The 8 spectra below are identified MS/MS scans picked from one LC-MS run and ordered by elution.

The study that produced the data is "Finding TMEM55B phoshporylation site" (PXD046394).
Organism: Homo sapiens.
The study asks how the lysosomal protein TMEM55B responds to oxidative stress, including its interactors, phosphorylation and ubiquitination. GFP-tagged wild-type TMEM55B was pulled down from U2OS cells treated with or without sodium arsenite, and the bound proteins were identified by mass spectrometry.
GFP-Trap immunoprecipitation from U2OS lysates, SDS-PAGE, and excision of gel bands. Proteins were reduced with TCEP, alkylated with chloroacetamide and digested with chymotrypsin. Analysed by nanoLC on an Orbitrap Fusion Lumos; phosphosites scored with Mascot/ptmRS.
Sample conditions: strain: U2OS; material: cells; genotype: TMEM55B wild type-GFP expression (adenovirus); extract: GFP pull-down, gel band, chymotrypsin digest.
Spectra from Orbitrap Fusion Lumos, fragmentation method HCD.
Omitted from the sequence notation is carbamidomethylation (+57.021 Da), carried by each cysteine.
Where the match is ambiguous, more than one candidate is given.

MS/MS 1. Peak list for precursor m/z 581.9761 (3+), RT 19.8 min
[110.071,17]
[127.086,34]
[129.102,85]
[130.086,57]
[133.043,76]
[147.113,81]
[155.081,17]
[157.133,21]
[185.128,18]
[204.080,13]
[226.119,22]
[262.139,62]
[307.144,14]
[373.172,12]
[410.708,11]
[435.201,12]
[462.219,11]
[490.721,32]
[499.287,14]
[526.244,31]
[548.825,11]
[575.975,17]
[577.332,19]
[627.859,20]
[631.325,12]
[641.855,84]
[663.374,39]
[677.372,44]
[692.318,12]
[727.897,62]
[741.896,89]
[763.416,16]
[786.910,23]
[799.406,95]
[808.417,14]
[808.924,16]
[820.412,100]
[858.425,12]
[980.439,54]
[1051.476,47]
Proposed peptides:
  GPPRPRPAPAVGEAEDK: 0.99
PTMs: none
Protein match: Y-box-binding protein 3 (YBX3, P16989)
Residues: 295-311
Annotated peaks: 799.41 = b16++ | 741.90 = b15++ | 129.10 = y1-H2O | 641.86 = b13++ | 147.11 = y1 | 262.14 = y2 | 130.09 = y1-NH3 | 677.37 = b14++ | 127.09 = a2 | 786.91 = y15-NH3++ | 577.33 = b12++ | 575.98 = prec-H2O+++ | 155.08 = b2 | 499.29 = b10++ | 373.17 = y3-H2O | 462.22 = y4 | 548.83 = b11++
Likely interfering peptide: IACPRPYCK [z=2] - 185.13 = b2 | 307.14 = y2 | 820.41 = y6 | 858.43 = b7 | 980.44 = y7 | 1051.48 = y8

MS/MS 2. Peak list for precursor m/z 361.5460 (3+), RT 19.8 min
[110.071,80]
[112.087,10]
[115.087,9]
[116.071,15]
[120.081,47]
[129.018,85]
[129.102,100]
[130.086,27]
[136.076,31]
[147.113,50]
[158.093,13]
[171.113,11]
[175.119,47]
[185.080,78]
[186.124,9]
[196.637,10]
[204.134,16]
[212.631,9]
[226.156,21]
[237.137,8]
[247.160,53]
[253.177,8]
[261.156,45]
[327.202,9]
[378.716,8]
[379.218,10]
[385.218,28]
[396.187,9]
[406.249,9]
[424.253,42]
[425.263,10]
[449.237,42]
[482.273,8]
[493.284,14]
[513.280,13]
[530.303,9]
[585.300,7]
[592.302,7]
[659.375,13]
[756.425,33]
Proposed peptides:
  TPKPPLSTGGK: 0.99
PTMs: none
Protein match: Protein PHTF2 (PHTF2, Q8N3S3)
Residues: 191-201
Annotated peaks: 129.10 = y1-H2O | 147.11 = y1 | 261.16 = y3 | 424.25 = b4 | 449.24 = y5 | 756.43 = y8 | 130.09 = y1-NH3 | 204.13 = y2 | 659.38 = y7 | 171.11 = a2 | 327.20 = b3 | 406.25 = b4-H2O | 212.63 = b4++ | 186.12 = y2-H2O | 378.72 = y8++

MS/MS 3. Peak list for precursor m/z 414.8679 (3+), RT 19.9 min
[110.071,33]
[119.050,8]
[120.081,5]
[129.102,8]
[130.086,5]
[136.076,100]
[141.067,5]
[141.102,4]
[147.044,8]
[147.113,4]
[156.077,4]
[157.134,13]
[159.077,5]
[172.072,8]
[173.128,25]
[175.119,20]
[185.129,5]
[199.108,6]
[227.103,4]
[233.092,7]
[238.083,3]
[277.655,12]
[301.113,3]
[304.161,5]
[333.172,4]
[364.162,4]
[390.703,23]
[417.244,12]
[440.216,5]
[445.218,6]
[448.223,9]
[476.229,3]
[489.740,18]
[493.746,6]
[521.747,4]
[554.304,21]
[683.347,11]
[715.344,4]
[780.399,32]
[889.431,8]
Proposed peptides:
  SLM(+15.99)YSEANRR: 0.90
PTMs: oxidation on M3
Protein match: Dual E2 ubiquitin-conjugating enzyme/E3 ubiquitin-protein ligase BIRC6 (BIRC6, Q9NR09)
Residues: 281-290
Annotated peaks: 136.08 = Imm-Y | 173.13 = a2 | 175.12 = y1 | 489.74 = y8-CH4SO++ | 448.22 = y7++ | 715.34 = y6-NH3 | 521.75 = y8++
Likely interfering peptide: YNGEPEHIER [z=3] - 304.16 = y2 | 417.24 = y3 | 554.30 = y4 | 683.35 = y5 | 780.40 = y6

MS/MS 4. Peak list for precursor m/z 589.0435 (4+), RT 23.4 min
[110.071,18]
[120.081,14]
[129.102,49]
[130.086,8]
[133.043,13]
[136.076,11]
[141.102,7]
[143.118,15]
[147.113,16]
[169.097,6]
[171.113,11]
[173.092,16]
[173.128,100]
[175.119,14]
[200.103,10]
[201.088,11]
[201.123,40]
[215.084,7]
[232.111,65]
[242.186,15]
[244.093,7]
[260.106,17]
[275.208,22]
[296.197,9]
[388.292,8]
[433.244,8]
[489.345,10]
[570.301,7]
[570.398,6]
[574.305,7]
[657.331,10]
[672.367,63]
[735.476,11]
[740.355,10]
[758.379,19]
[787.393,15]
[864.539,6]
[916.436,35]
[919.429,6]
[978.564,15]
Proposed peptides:
  TVVAQEFVHQNENVTSHTGQK: 0.90
PTMs: none
Protein match: NEDD4-binding protein 2 (N4BP2, Q86UW6)
Residues: 1570-1590
Annotated peaks: 173.13 = a2 | 129.10 = y1-H2O | 201.12 = b2 | 758.38 = y7 | 110.07 = Imm-H | 147.11 = y1 | 120.08 = Imm-F | 740.36 = y13++ | 657.33 = y6 | 433.24 = y4 | 130.09 = y1-NH3 | 570.30 = y5 | 919.43 = y16-NH3++

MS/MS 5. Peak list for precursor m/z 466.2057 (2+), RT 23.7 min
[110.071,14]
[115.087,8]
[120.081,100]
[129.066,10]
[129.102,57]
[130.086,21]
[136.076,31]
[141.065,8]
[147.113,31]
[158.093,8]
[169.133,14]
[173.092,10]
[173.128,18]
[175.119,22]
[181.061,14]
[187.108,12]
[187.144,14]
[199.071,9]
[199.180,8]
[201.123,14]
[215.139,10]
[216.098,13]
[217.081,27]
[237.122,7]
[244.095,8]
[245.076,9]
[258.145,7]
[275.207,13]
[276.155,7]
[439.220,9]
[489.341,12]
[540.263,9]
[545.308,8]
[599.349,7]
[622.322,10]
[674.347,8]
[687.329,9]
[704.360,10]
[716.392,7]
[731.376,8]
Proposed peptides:
  DEFTYEK: 0.99
PTMs: none
Protein match: E3 ubiquitin-protein ligase RNF13 (RNF13, O43567)
Residues: 160-166
Annotated peaks: 120.08 = Imm-F | 129.10 = y1-H2O | 147.11 = y1 | 136.08 = Imm-Y | 217.08 = a2 | 130.09 = y1-NH3 | 540.26 = y4 | 245.08 = b2 | 439.22 = y3 | 687.33 = y5 | 276.16 = y2 | 258.15 = y2-H2O

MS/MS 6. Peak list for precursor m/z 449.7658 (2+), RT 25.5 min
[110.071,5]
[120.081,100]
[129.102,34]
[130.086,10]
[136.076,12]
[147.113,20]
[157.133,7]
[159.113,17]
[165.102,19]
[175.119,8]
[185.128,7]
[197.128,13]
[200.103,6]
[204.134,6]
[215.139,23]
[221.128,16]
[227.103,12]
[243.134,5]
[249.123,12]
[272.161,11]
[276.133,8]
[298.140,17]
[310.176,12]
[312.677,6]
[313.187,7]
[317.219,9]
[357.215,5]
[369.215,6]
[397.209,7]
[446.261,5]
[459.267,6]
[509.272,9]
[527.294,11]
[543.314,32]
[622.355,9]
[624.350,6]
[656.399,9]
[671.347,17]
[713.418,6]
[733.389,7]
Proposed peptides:
  EILPEAVK: 0.99
PTMs: none
Protein match: Myelin regulatory factor (MYRF, Q9Y2G1)
Residues: 643-650
Annotated peaks: 129.10 = y1-H2O | 543.31 = y5 | 215.14 = a2 | 147.11 = y1 | 298.14 = int(PEA) | 272.16 = y5++ | 130.09 = y1-NH3 | 656.40 = y6 | 317.22 = y3 | 397.21 = int(PEAV) | 243.13 = b2 | 446.26 = y4

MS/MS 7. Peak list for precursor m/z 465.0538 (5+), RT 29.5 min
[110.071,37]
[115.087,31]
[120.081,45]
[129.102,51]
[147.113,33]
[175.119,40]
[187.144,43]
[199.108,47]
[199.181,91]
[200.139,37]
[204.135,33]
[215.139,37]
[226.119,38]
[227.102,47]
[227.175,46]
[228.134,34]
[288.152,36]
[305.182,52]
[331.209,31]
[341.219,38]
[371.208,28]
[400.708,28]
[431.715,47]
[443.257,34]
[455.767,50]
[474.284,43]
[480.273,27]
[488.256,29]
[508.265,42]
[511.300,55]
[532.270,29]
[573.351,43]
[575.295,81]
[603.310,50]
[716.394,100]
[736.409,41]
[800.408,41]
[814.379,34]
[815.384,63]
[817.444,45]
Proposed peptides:
  IINLGPVHPGPLSPEPQPM(+15.99)GVR: 0.90
PTMs: oxidation on M19
Protein match: Type 1 phosphatidylinositol 4,5-bisphosphate 4-phosphatase (PIP4P1, Q86T03)
Residues: 150-171
Annotated peaks: 199.18 = a2 | 575.30 = y5 | 511.30 = y5-CH4SO | 227.18 = b2 | 800.41 = y7 | 736.41 = y7-CH4SO | 175.12 = y1 | 341.22 = b3 | 110.07 = Imm-H | 288.15 = y5++ | 331.21 = y3 | 400.71 = y7++

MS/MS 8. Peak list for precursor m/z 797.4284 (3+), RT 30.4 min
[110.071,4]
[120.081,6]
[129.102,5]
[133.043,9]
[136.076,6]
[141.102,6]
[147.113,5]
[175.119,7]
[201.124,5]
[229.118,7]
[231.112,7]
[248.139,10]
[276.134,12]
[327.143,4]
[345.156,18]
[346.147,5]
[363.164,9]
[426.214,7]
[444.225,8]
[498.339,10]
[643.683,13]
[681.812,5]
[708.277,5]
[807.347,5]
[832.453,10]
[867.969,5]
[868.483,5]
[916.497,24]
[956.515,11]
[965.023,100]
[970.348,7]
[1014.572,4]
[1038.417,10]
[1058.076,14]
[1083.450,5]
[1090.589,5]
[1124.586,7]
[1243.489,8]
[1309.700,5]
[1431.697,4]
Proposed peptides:
  QFSVPPAPTRPSCPAVAEIPLR: 0.90
PTMs: only the fixed ones
Protein match: Kinesin-like protein KIF2C (KIF2C, Q99661)
Residues: 142-163
Annotated peaks: 965.02 = y18++ | 916.50 = y17++ | 345.16 = b3-H2O | 1058.08 = y20++ | 276.13 = b2 | 956.52 = y18-NH3++ | 498.34 = y4 | 832.45 = y15++ | 248.14 = a2 | 133.04 = Imm-C(cam) | 363.16 = b3 | 444.23 = b4-H2O | 175.12 = y1 | 120.08 = Imm-F | 1309.70 = y12 | 867.97 = y16++